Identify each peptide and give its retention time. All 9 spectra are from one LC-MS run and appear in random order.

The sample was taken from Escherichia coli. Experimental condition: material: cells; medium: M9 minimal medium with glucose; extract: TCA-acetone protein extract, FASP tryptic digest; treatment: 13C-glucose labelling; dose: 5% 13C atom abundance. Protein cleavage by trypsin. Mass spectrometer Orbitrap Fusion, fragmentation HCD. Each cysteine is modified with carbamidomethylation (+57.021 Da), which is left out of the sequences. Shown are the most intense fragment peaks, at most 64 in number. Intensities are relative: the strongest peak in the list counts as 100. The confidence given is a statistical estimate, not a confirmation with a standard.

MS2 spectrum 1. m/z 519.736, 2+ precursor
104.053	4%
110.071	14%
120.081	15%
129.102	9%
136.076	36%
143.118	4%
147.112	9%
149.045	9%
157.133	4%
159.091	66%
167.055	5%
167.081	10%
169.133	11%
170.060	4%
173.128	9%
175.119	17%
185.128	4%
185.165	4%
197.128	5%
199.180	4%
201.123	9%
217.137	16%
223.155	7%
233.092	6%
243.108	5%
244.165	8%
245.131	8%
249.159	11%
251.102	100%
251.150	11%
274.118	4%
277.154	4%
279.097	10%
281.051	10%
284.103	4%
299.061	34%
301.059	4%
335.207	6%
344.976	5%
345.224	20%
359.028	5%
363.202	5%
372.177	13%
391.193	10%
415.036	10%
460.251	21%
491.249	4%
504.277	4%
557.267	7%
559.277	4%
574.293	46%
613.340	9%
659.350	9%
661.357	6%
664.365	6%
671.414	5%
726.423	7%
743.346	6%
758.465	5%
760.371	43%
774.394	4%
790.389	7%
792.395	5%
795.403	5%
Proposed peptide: DYWNN[Deamidated]GIR
Assignment confidence: 99%
Could also be: none
Peaks accounted for: 251.102 is a2, 159.091 is immonium W, 574.293 is y5, 760.371 is y6, 136.076 is immonium Y, 460.251 is y4, 345.224 is y3, 175.119 is y1, 372.177 is y6-NH3++, 279.097 is b2, 557.267 is y5-NH3, 743.346 is y6-NH3
RT (min): 39.7

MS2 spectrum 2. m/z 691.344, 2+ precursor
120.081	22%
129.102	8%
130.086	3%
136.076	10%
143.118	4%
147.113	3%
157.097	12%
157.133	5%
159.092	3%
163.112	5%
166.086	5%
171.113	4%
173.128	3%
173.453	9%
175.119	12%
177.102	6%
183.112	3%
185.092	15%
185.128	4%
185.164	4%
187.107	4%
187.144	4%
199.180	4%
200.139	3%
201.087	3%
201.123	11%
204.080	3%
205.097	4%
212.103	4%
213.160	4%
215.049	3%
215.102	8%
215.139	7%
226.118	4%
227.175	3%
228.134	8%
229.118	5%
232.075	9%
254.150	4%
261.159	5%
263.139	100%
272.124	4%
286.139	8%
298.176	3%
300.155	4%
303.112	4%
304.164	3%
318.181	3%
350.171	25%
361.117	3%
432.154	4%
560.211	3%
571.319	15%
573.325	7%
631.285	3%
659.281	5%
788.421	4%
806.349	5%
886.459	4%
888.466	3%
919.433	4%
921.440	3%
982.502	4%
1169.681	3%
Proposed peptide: ACAEAGVFLISPF
Assignment confidence: 99%
Could also be: none
Peaks accounted for: 263.139 is y2, 350.171 is y3, 120.081 is immonium F, 185.092 is internal-SP, 157.097 is internal-GV, 201.123 is internal-IS, 232.075 is b2, 228.134 is internal-AGV, 129.102 is internal-GV-CO, 659.281 is b7, 261.159 is internal-FL, 166.086 is y1, 806.349 is b8, 199.180 is internal-LI-CO, 432.154 is b4, 303.112 is b3, 919.433 is b9, 272.124 is internal-AEA, 361.117 is internal-CAE, 227.175 is internal-LI, 173.128 is internal-IS-CO, 298.176 is internal-ISP, 183.112 is internal-IS-H2O, 201.087 is internal-AE, 560.211 is b6, 304.164 is internal-GVF, 631.285 is a7, 204.080 is a2
RT (min): 81.5

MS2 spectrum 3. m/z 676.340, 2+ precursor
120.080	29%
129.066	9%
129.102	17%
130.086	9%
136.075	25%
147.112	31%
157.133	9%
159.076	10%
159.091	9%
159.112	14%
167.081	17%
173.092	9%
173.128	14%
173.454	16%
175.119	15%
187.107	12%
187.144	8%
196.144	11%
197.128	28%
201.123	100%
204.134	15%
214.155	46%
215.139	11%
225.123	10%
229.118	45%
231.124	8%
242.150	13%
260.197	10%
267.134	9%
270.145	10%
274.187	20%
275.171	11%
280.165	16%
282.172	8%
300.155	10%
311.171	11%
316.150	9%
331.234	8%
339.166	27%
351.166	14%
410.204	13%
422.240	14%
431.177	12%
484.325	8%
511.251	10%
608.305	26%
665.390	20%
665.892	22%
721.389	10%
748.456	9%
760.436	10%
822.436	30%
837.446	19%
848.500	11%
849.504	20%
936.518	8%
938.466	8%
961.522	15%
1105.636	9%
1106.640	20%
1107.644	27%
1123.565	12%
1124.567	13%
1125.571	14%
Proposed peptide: DLSDVTLGQ[Deamidated]FAGK
Assignment confidence: 98%
Could also be: none
Peaks accounted for: 201.123 is a2, 229.118 is b2, 147.112 is y1, 822.436 is y8, 120.080 is immonium F, 608.305 is y6, 129.102 is y1-H2O, 204.134 is y2, 422.240 is y4, 1125.571 is y11 2nd isotope, 1124.567 is y11 isotope, 431.177 is b4, 187.107 is y2-NH3, 1123.565 is y11, 275.171 is y3, 721.389 is y7, 300.155 is internal-LGQ[Deamidated], 316.150 is b3, 130.086 is y1-NH3
RT (min): 63.2

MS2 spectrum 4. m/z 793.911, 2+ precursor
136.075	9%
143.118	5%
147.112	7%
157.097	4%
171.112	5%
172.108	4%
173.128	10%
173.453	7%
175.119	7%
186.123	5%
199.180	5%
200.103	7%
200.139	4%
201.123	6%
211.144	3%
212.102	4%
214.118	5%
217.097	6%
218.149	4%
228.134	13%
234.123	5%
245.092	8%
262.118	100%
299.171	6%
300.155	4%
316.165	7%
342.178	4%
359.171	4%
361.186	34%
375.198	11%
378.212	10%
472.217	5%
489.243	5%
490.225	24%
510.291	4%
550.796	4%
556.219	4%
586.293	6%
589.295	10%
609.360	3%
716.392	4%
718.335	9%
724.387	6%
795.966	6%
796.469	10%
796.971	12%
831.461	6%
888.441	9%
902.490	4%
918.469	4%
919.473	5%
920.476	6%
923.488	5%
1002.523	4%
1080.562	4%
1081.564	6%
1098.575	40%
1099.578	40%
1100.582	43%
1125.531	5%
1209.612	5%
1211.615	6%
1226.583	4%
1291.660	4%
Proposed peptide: FNVQPLGIEVN[Deamidated]GNGK
Assignment confidence: 98%
Could also be: none
Peaks accounted for: 262.118 is b2, 1100.582 is y11 2nd isotope, 1099.578 is y11 isotope, 1098.575 is y11, 361.186 is b3, 490.225 is y5, 228.134 is internal-VQ, 375.198 is y4, 589.295 is y6, 888.441 is y9, 718.335 is y7, 245.092 is b2-NH3, 147.112 is y1, 586.293 is b5, 1209.612 is y12-NH3, 214.118 is internal-NV, 234.123 is a2, 489.243 is b4, 472.217 is b4-NH3, 171.112 is internal-LG, 186.123 is y2-H2O, 143.118 is internal-LG-CO, 510.291 is internal-PLGIE, 342.178 is internal-NVQ, 300.155 is internal-GIE, 1080.562 is b10-NH3, 200.139 is internal-VQ-CO, 609.360 is internal-PLGIEV, 211.144 is internal-PL
RT (min): 58.8

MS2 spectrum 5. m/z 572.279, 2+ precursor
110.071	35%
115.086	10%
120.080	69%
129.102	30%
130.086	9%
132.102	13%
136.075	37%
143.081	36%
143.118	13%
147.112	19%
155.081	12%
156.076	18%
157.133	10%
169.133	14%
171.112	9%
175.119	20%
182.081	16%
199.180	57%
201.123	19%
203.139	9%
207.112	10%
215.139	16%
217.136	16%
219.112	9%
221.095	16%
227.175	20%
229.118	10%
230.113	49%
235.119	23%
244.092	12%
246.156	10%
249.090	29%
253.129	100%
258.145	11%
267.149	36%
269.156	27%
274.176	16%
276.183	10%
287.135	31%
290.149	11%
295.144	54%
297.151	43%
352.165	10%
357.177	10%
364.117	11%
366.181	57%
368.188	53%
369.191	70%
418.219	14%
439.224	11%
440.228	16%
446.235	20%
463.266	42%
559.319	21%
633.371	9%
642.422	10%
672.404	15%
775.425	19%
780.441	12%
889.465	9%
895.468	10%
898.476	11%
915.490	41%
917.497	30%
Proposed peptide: M[Oxidation]TDFGLPLPH
Assignment confidence: 99%
Could also be: none
Peaks accounted for: 253.129 is y2, 120.080 is immonium F, 463.266 is y4, 110.071 is immonium H, 249.090 is b2, 235.119 is y2-H2O, 156.076 is y1, 221.095 is a2, 780.441 is y7, 364.117 is b3, 895.468 is y8, 633.371 is y6
RT (min): 57.9

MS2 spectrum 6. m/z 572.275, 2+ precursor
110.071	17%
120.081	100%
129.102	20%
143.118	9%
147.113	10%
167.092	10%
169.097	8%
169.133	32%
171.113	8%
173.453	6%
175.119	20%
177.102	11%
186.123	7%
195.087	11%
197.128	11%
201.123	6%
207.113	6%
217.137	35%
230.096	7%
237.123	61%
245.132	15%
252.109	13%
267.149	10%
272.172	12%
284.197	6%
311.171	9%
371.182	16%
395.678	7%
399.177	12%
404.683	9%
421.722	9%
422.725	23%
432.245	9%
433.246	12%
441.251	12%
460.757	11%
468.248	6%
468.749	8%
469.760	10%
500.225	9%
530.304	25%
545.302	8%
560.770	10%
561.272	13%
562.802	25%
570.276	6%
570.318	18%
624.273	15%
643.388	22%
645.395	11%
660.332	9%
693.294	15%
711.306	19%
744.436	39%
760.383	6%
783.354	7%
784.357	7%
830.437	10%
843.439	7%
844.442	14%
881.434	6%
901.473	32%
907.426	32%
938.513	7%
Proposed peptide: NHDTGVSPVFA
Assignment confidence: 99%
Could also be: none
Peaks accounted for: 120.081 is immonium F, 237.123 is y2, 907.426 is b9, 711.306 is b7, 110.071 is immonium H, 624.273 is b6, 693.294 is b7-H2O, 252.109 is b2, 433.246 is y4, 404.683 is b8++, 395.678 is b8-H2O++
RT (min): 28.5

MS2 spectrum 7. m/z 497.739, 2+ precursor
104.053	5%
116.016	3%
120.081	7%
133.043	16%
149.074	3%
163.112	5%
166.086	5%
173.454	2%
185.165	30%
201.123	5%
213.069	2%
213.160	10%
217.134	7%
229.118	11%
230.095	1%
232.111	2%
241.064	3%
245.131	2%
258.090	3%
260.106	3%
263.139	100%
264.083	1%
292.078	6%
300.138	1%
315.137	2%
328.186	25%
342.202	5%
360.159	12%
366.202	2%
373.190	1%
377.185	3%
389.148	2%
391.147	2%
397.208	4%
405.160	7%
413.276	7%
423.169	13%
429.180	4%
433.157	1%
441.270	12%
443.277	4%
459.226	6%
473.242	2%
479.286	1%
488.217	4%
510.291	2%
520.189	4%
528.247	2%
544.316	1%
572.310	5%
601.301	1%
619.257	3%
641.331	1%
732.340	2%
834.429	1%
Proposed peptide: VIDLMCPF
Assignment confidence: 99%
Could also be: none
Peaks accounted for: 263.139 is y2, 185.165 is a2, 328.186 is b3, 133.043 is immonium C(cam), 423.169 is y3, 441.270 is b4, 360.159 is internal-DLM, 229.118 is internal-ID, 213.160 is b2, 120.081 is immonium F, 405.160 is y3-H2O, 413.276 is a4, 292.078 is internal-MC, 342.202 is internal-IDL, 201.123 is internal-ID-CO, 104.053 is immonium M, 572.310 is b5, 166.086 is y1, 520.189 is internal-DLMC, 258.090 is internal-CP, 245.131 is internal-LM, 473.242 is internal-IDLM, 732.340 is b6, 544.316 is a5, 230.095 is internal-CP-CO, 264.083 is internal-MC-CO
RT (min): 78.5

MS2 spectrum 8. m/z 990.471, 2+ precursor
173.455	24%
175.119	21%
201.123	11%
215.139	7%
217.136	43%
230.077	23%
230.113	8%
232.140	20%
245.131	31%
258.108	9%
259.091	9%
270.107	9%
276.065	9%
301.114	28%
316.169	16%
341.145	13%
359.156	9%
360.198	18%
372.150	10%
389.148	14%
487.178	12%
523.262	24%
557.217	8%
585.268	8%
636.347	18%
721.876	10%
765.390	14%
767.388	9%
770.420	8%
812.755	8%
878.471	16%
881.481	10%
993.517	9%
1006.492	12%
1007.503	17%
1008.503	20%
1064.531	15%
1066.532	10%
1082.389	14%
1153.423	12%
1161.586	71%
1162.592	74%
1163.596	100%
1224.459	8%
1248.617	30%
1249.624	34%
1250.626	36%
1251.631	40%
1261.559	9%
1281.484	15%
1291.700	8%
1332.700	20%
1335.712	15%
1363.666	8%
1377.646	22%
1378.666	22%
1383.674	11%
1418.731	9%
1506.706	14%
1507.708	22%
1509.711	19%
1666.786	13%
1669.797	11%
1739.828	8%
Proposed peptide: MLAGTEESPGEIELYQGR
Assignment confidence: 99%
Could also be: none
Peaks accounted for: 1163.596 is y10 2nd isotope, 1162.592 is y10 isotope, 1161.586 is y10, 217.136 is a2, 1251.631 is y11 3rd isotope, 1250.626 is y11 2nd isotope, 1249.624 is y11 isotope, 245.131 is b2, 1248.617 is y11, 523.262 is y4, 1377.646 is y12, 1507.708 is y13 isotope, 175.119 is y1, 1008.503 is y8 isotope, 232.140 is y2, 360.198 is y3, 636.347 is y5, 1007.503 is y8, 878.471 is y7, 316.169 is b3, 1064.531 is y9, 1506.706 is y13, 765.390 is y6, 359.156 is internal-AGTE, 230.113 is internal-AGT, 585.268 is b6-H2O
RT (min): 51.3

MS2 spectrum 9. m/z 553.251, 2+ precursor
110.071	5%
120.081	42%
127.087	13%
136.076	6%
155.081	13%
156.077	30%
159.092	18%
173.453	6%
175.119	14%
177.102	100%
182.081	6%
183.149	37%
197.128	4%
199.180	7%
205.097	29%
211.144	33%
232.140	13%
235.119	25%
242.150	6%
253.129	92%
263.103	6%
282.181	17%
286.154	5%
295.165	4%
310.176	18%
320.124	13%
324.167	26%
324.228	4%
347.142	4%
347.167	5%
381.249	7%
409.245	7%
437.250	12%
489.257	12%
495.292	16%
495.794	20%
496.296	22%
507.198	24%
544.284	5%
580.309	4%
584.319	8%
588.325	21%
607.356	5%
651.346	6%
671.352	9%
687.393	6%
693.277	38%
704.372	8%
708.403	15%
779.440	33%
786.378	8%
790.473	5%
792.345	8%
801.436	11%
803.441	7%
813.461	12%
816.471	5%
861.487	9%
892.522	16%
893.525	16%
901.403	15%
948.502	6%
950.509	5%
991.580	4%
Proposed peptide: GFDDSFLAPH
Assignment confidence: 99%
Could also be: none
Peaks accounted for: 177.102 is a2, 253.129 is y2, 120.081 is immonium F, 156.077 is y1, 205.097 is b2, 324.167 is y3, 235.119 is y2-H2O, 282.181 is internal-LAP, 901.403 is y8, 320.124 is b3, 437.250 is y4, 671.352 is y6, 584.319 is y5, 786.378 is y7, 110.071 is immonium H
RT (min): 53.1